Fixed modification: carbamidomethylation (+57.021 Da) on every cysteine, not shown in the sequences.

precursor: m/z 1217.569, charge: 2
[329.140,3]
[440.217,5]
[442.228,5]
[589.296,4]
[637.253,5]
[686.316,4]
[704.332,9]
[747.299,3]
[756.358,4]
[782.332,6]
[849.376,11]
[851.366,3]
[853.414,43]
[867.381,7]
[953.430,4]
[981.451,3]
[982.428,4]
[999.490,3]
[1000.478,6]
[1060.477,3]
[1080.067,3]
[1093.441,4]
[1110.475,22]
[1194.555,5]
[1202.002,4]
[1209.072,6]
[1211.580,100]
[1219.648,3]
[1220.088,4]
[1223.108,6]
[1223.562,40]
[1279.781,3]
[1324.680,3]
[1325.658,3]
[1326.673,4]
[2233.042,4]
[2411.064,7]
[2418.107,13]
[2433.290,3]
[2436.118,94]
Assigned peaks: 1211.580 is y11, 853.414 is y8, 1223.562 is b10, 1110.475 is b9, 849.376 is b7-H2O, 704.332 is b6, 867.381 is b7, 1209.072 is prec-NH3++, 1000.478 is y9, 1194.555 is y11-NH3, 440.217 is y4, 442.228 is b4, 589.296 is b5, 1093.441 is b9-NH3, 953.430 is a8, 756.358 is y7, 686.316 is b6-H2O, 329.140 is b3, 1324.680 is y12, 981.451 is b8
First choice: EAQIFDYNEIPNFPQSTVQGH
Confidence: 99%
Modifications: none
Theoretical neutral mass: 2433.1237 Da
Intensity explained: 62%
Cleavages seen: 12 of 20
Precursor neutral mass: 2433.123 Da
Cleavage: one end was not made by the enzyme
Residues whose order the peaks leave open: E1-Q3, P11-N12, Q15-T17, V18-H21

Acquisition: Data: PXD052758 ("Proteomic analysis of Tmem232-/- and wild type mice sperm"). Species sampled: Mus musculus. Recorded for this sample: material: sperm from caudal epididymis; time: 8 weeks old; multiplexed genotypes: Tmem232 knockout and wild type. Proteolysis: trypsin. Spectra from timsTOF Pro. Charge deconvolution was applied to those fragments whose charge was readable.